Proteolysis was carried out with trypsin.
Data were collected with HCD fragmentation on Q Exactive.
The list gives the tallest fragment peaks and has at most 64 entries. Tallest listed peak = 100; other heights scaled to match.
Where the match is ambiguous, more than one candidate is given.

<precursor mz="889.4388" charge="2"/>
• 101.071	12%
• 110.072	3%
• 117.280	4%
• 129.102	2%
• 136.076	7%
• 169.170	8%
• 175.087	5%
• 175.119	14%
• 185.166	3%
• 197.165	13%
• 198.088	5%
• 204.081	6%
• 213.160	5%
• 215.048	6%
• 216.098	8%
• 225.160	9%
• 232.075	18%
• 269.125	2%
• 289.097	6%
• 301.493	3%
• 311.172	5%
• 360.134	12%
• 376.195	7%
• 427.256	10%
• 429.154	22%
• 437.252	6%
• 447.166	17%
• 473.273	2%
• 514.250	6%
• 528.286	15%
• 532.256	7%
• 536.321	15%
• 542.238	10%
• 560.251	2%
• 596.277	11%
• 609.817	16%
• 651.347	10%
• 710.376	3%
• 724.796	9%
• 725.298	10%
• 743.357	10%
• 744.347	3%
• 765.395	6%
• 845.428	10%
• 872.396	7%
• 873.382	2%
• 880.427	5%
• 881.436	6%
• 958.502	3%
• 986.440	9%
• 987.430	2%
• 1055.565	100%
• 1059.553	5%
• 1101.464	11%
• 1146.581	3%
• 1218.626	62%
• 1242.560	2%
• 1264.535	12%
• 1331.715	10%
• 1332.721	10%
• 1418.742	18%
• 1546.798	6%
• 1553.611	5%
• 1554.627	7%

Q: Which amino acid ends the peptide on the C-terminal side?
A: Residue: arginine (R).

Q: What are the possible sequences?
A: AC[Carbamidomethyl]QSIYPLH[Carbamidomethyl]DVYVR - probable, 90%

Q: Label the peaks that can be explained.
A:
175.119	y1
437.252	y3
536.321	y4
651.347	y5
845.428	y6
1055.565	y8
528.286	y8++
1218.626	y9
609.817	y9++
1331.715	y10
1418.742	y11
1546.798	y12
232.075	b2
360.134	b3
447.166	b4
560.251	b5
1242.560	b10
765.395	y12-NH3++
429.154	b4-H2O
542.238	b5-H2O
204.081	a2
532.256	a5
880.427	prec-H2O++
198.088	QS-H2O internal
216.098	QS internal
289.097	C[Carbamidomethyl]Q internal
101.071	Imm-Q
110.072	Imm-H
136.076	Imm-Y
1332.721	y10 isotope

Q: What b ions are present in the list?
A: b2, b3, b4, b5 and b10.

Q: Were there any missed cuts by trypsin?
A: Missed cleavages: none.